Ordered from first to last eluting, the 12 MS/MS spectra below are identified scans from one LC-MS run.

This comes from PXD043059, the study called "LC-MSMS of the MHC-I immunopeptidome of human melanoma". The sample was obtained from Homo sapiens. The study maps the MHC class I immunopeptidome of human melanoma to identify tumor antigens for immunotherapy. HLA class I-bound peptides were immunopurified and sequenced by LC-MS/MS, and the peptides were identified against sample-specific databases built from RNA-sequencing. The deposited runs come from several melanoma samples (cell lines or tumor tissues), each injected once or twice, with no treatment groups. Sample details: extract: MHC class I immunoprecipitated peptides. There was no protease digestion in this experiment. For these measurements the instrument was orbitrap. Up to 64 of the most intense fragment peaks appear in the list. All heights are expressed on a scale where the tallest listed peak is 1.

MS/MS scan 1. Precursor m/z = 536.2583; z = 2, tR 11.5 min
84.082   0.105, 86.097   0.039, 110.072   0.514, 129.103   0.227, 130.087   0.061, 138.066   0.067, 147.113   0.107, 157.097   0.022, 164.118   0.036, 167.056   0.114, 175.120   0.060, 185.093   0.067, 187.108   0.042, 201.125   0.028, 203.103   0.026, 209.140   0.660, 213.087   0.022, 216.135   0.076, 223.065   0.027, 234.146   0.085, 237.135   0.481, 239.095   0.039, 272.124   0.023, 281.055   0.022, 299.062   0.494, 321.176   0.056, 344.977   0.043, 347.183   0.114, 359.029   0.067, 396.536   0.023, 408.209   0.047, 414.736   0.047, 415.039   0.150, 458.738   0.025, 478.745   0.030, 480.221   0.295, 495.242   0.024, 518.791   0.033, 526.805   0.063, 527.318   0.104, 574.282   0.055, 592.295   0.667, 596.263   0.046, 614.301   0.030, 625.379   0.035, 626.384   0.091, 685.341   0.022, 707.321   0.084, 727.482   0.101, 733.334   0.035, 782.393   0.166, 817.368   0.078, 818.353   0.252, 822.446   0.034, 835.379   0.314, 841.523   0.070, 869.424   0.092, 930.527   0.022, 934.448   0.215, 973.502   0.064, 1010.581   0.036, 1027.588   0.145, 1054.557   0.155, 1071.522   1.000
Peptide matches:
1. HVQDPSSSSK	high
Protein match: Zinc finger transcription factor Trps1 (TRPS1, Q9UHF7); Residues whose order the peaks leave open: none
Fragment assignments:
Imm-K-17	84.08
Imm-H	110.07
y1-18	129.10
y1-17	130.09
y1	147.11
internal-PS-28	157.10
internal-PS	185.09
a2	209.14
internal-DP	213.09
y2-18	216.14
y2	234.15
b2	237.14
internal-PSS	272.12
y3	321.18
b3-18	347.18
y4	408.21
b4	480.22
y5	495.24
y6-18	574.28
y6	592.30
y7	707.32
b7-18	733.33
y8-18	817.37
y8-17	818.35
y8	835.38
y9	934.45

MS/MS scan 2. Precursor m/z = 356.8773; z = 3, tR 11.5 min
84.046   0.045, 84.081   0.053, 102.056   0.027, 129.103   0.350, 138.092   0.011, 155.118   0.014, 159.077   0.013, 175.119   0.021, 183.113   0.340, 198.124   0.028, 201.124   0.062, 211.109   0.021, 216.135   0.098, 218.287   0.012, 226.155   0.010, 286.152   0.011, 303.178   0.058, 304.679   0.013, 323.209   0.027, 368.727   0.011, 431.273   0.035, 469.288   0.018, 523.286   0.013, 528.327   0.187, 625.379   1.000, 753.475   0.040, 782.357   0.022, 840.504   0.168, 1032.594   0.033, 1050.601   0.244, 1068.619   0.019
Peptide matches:
1. EVSKPPKQR	high
Protein match: Axin-2 (AXIN2, Q9Y2T1); Residues whose order the peaks leave open: E1-V2
Fragment assignments:
Imm-E-18	84.05
Imm-K-17	84.08
a1	102.06
y1	175.12
internal-SK-18	198.12
a2	201.12
b2-18	211.11
internal-SK	216.14
internal-KP	226.16
y2-17	286.15
y2	303.18
y5-17^2+	304.68
internal-KPP	323.21
y6-17^2+	368.73
y3	431.27
b5-18	523.29
y4	528.33
y5	625.38
y6	753.48
y7	840.50
p	1068.62

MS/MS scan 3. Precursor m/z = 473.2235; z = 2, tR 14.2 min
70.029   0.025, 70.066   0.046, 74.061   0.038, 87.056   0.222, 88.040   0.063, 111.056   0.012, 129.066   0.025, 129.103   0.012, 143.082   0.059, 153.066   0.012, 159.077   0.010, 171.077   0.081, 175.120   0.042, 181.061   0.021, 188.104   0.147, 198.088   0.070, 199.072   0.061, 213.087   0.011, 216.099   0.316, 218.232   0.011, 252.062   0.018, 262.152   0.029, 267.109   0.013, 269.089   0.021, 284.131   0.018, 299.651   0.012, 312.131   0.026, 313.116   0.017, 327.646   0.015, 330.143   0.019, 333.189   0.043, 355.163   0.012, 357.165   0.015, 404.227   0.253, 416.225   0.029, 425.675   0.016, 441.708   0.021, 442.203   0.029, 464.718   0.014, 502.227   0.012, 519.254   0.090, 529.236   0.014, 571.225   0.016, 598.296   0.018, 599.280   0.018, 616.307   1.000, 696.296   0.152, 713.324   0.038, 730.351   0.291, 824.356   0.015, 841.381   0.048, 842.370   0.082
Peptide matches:
1. NTNPDAASR	high
Protein match: Bifunctional polynucleotide phosphatase/kinase (PNKP, Q96T60); Residues whose order the peaks leave open: N1-T2
Fragment assignments:
Imm-P	70.07
Imm-T	74.06
a1	87.06
Imm-D	88.04
internal-AA	143.08
internal-AS	159.08
y1	175.12
a2	188.10
b2-18	198.09
b2-17	199.07
internal-PD	213.09
b2	216.10
y2	262.15
y6-18^2+	299.65
b3-18	312.13
b3-17	313.12
b3	330.14
y3	333.19
internal-PDAA	355.16
y7-17^2+	357.17
y4	404.23
y5-17	502.23
y5	519.25
y6-18	598.30
y6-17	599.28
y6	616.31
y7-17	713.32
y7	730.35

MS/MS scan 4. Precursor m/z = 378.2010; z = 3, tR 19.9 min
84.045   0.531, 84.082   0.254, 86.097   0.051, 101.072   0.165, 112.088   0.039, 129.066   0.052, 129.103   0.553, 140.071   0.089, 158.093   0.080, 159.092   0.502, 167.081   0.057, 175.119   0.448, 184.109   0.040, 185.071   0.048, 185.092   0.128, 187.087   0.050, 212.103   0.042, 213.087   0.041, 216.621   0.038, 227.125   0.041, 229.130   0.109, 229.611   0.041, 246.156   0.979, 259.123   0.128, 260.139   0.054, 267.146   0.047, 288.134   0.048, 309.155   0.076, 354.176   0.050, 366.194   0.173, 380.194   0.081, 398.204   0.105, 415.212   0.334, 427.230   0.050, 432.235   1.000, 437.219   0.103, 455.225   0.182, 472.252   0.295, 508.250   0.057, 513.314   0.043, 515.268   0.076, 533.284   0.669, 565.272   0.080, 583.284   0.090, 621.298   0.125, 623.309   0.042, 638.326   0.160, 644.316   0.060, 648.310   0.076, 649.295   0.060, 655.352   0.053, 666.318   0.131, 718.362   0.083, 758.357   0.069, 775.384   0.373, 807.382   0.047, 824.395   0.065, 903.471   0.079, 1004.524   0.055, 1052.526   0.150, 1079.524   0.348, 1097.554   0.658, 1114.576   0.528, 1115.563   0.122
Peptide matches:
1. QTKGGQTWAR	high
Protein match: Sodium/potassium/calcium exchanger 5 (SLC24A5, Q71RS6); Residues whose order the peaks leave open: none
Fragment assignments:
Imm-Q-17	84.05
Imm-K-17	84.08
a1	101.07
Imm-R-17	112.09
y1-17	158.09
Imm-W	159.09
y1	175.12
b2-18	212.10
b2-17	213.09
y3^2+	216.62
y2-17	229.13
y2	246.16
internal-TW-28	260.14
y4^2+	267.15
internal-TW	288.13
b4-17	398.20
y3-17	415.21
y3	432.24
b5-17	455.23
b5	472.25
y4-18	515.27
y4	533.28
b6-17	583.28
y5-17	644.32
y6	718.36
y7-17	758.36
y7	775.38
y8	903.47
y9	1004.52

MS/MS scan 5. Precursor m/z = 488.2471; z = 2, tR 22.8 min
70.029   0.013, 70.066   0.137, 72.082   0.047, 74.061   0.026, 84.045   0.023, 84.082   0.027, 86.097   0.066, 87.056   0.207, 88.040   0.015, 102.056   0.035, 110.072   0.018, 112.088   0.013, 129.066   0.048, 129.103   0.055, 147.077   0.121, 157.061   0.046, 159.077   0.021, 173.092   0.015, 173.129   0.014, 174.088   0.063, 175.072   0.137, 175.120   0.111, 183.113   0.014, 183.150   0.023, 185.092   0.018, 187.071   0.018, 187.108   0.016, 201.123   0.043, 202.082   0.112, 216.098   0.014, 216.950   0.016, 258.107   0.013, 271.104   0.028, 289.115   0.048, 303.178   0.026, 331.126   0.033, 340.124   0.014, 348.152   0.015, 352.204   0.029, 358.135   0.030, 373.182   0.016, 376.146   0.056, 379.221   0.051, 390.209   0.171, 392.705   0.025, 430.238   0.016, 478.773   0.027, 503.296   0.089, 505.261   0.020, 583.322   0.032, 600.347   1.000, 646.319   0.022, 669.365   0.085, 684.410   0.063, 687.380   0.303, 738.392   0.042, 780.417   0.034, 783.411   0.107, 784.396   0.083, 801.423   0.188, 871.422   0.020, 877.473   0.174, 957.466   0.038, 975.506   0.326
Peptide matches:
1. SSNSPISQR	high
Protein match: Oxysterol-binding protein-related protein 11 (OSBPL11, Q9BXB4); Residues whose order the peaks leave open: none
Fragment assignments:
Imm-P	70.07
Imm-Q-17	84.05
Imm-L/I	86.10
Imm-N	87.06
Imm-R-17	112.09
a2	147.08
b2-18	157.06
internal-IS-28	173.13
internal-SN-28	174.09
b2	175.07
y1	175.12
internal-IS-18	183.11
internal-SP	185.09
internal-IS	201.12
internal-SN	202.08
internal-SQ	216.10
b3-18	271.10
b3	289.12
y2	303.18
a4	348.15
b4-18	358.14
y3-17	373.18
b4	376.15
y3	390.21
y7-17^2+	392.71
y4	503.30
y5-17	583.32
y5	600.35
y6-18	669.37
y6	687.38
y7-18	783.41
y7-17	784.40
y7	801.42
y8-17	871.42

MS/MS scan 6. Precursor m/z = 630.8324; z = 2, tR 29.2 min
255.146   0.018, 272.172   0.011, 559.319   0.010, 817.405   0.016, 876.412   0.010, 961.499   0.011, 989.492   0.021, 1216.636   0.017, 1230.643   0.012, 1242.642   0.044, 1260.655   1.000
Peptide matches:
1. STVREESSIPR	fairly high
Protein match: Holocytochrome c-type synthase (HCCS, P53701); Residues whose order the peaks leave open: S1-R4, P10-R11
Fragment assignments:
y2-17	255.15
y2	272.17
y5	559.32
y7	817.41
b8	876.41
a9	961.50
b9	989.49
p	1260.66

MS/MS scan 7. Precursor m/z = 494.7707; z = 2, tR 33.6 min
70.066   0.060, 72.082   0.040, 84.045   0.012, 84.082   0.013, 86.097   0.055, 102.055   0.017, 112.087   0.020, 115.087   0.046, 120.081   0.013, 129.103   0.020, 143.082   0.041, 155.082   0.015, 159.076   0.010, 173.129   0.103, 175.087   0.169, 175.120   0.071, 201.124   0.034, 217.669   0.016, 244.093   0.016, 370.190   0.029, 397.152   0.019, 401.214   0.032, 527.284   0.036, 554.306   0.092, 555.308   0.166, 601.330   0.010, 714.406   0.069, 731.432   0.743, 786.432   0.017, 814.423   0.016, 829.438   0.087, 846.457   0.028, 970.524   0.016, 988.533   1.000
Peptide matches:
1. AADGPRVFR	fairly high
Protein match: Phenylalanine--tRNA ligase alpha subunit (FARSA, Q9Y285); Residues whose order the peaks leave open: G4-F8
Fragment assignments:
Imm-P	70.07
Imm-V	72.08
Imm-R-17	112.09
a2	115.09
Imm-F	120.08
b2	143.08
y1	175.12
internal-ADG	244.09
y6-17	714.41
y6	731.43
a8	786.43
b8	814.42
y7-17	829.44
y7	846.46
p	988.53

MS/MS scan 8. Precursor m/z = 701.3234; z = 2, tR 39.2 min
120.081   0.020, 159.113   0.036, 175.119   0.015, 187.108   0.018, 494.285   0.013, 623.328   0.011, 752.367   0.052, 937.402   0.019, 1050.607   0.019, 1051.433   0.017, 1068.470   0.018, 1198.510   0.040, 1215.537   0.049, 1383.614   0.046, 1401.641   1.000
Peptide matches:
1. SVFNSDEERYR	high
Protein match: Pre-mRNA 3'-end-processing factor FIP1 (FIP1L1, Q6UN15); Residues whose order the peaks leave open: S1-V2, N4-D6, R9-Y10
Fragment assignments:
Imm-F	120.08
a2	159.11
y1	175.12
b2	187.11
y3	494.29
y4	623.33
y5	752.37
y7-17	937.40
y8	1068.47
y9-17	1198.51
y9	1215.54
p	1401.64

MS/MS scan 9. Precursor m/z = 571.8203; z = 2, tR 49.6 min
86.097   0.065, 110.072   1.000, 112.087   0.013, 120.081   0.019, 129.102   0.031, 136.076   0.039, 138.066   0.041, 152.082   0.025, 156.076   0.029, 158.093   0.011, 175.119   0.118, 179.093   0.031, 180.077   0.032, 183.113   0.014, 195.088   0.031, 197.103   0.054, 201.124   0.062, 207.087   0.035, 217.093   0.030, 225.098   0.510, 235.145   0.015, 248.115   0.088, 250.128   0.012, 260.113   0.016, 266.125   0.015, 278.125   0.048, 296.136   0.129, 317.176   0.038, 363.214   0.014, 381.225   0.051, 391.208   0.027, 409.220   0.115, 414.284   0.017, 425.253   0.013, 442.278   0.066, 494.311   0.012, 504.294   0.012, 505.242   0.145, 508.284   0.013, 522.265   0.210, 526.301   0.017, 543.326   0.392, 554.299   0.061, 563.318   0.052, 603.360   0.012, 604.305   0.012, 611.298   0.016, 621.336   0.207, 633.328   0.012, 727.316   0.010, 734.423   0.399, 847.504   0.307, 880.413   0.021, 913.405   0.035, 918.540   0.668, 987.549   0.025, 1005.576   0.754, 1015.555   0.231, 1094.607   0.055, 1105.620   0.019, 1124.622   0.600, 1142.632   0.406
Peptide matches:
1. HSAIIVPSYR	high
Protein match: Tyrosine-protein phosphatase non-receptor type 14 (PTPN14, Q15678); Residues whose order the peaks leave open: P7-Y9
Fragment assignments:
Imm-L/I	86.10
Imm-H	110.07
Imm-R-17	112.09
Imm-Y	136.08
y1-17	158.09
y1	175.12
a2	197.10
b2-18	207.09
b2	225.10
b3-18	278.13
b3	296.14
a4	381.23
b4-18	391.21
b4	409.22
b5-18	504.29
y4-17	505.24
y4	522.27
b6-18	603.36
y5-17	604.31
y5	621.34
y6	734.42
y7	847.50
y8	918.54
y9	1005.58
p	1142.63

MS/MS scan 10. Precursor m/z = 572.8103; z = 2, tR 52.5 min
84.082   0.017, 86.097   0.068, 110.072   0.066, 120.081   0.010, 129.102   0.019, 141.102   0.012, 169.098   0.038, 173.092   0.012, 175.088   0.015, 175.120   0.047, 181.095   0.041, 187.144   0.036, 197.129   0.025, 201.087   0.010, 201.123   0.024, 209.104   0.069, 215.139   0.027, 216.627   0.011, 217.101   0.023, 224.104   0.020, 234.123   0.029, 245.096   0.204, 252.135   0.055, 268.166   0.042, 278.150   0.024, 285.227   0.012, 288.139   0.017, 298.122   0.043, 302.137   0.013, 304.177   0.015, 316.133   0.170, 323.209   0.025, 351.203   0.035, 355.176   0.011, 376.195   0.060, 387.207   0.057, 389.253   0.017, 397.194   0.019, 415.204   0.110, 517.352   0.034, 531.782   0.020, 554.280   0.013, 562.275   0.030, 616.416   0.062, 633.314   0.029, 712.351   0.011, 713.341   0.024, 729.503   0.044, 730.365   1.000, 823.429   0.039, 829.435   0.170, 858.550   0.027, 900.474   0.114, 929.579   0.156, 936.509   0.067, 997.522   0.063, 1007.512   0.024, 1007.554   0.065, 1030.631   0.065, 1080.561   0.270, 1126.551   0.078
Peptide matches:
1. HALTTEGIFR	fairly high
Protein match: Rho GTPase-activating protein 1 (ARHGAP1, Q07960); Residues whose order the peaks leave open: L3-I8
Fragment assignments:
Imm-L/I	86.10
Imm-H	110.07
Imm-F	120.08
y1	175.12
b2	209.10
b3-18	304.18
b8	823.43
y8	936.51
y9	1007.55
Probably mixed in: LTAEIVKTIR (2+), giving b2 215.14, y3 389.25, y5 616.42, y6 729.50, y8 929.58, y9 1030.63

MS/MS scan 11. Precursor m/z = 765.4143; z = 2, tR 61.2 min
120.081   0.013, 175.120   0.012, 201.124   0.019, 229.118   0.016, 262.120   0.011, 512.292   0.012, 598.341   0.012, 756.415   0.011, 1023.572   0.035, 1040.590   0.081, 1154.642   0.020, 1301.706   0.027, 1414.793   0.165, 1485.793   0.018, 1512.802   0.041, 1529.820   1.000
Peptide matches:
1. DIFNPQTVGVGRAR	fairly high
Protein match: Sorting nexin-12 (SNX12, Q9UMY4); Residues whose order the peaks leave open: P5-A13
Fragment assignments:
Imm-F	120.08
y1	175.12
a2	201.12
b2	229.12
y10-17^2+	512.29
y6-17	598.34
p-18^2+	756.42
y10-17	1023.57
y10	1040.59
y11	1154.64
y12	1301.71
y13	1414.79
p	1529.82

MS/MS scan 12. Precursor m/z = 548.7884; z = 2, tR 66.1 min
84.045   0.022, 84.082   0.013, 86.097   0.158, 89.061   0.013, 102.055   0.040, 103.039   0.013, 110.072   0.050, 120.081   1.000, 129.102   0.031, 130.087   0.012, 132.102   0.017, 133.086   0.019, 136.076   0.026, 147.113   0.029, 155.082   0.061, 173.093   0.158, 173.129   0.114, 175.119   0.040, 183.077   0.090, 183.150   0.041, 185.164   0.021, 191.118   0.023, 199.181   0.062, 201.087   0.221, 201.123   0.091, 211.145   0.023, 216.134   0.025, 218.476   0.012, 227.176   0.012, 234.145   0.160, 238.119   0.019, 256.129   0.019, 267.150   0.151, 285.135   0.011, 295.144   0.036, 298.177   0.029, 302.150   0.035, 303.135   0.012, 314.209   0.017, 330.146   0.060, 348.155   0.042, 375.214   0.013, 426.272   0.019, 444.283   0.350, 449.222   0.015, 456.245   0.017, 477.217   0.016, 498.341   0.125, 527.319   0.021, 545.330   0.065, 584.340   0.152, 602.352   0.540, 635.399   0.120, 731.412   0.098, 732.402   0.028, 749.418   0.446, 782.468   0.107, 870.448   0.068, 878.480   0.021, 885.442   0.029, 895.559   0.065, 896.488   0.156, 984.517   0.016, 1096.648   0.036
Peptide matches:
1. EAFFGTPISK	high
Protein match: Protein ELYS (AHCTF1, Q8WYP5); Residues whose order the peaks leave open: E1-A2, P7-I8
Fragment assignments:
Imm-E-18	84.05
Imm-K-17	84.08
Imm-L/I	86.10
a1	102.06
Imm-F	120.08
y1-18	129.10
y1-17	130.09
y1	147.11
a2	173.09
internal-IS-28	173.13
b2-18	183.08
internal-PI-28	183.15
b2	201.09
internal-IS	201.12
internal-PI	211.15
y2-18	216.13
y2	234.15
internal-GTP-18	238.12
internal-GTP	256.13
internal-FF-28	267.15
internal-FF	295.14
internal-PIS	298.18
b3-18	330.15
b3	348.16
y7^2+	375.21
y4-18	426.27
y4	444.28
b4-18	477.22
y5-18	527.32
y5	545.33
y6-18	584.34
y6	602.35
y7-18	731.41
y7	749.42
y8-18	878.48
y8	896.49